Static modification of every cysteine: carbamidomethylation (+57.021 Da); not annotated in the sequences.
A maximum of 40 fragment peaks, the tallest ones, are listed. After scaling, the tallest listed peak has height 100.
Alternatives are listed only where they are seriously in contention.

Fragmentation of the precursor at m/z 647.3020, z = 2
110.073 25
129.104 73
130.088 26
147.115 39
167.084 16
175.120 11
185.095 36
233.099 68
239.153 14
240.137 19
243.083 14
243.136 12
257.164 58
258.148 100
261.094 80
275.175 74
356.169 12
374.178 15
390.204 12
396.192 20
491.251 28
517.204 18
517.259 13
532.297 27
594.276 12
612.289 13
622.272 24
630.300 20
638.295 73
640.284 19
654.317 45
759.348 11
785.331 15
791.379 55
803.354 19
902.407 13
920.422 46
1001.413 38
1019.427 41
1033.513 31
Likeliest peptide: EMIEHYTDQK [0.99]
Modified residues: none; Formula: C55H84N14O20S; Monoisotopic mass: 1292.5707 Da; Precursor error: +14.5 ppm; From protein: Osmoprotectant ABC transporter substrate-binding protein (RAK27_17100, A0AAW9JYI0); Residues the ladder does not order: E1-M2
Fragment ions:
imm H 110.073
y1-H2O 129.104
y1-NH3 130.088
y1 147.115
a2 233.099
b2-H2O 243.083
int IE 243.136
y2-H2O 257.164
y2-NH3 258.148
b2 261.094
y2 275.175
b3-H2O 356.169
b3 374.178
y3 390.204
y6++ 396.192
y4 491.251
y8++ 517.259
a5 612.289
b5-H2O 622.272
parent-H2O++ 638.295
b5 640.284
y5 654.317
b6-H2O 785.331
y6 791.379
b6 803.354
y7-H2O 902.407
y7 920.422
b8-H2O 1001.413
b8 1019.427
y8 1033.513

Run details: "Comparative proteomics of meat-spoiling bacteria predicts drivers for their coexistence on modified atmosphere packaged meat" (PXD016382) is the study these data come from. Experimental condition: material: bacterial cells; medium: meat simulation medium; time: exponential growth phase. The protease used was trypsin. The instrument was Q Exactive HF-X, and the fragmentation method was HCD.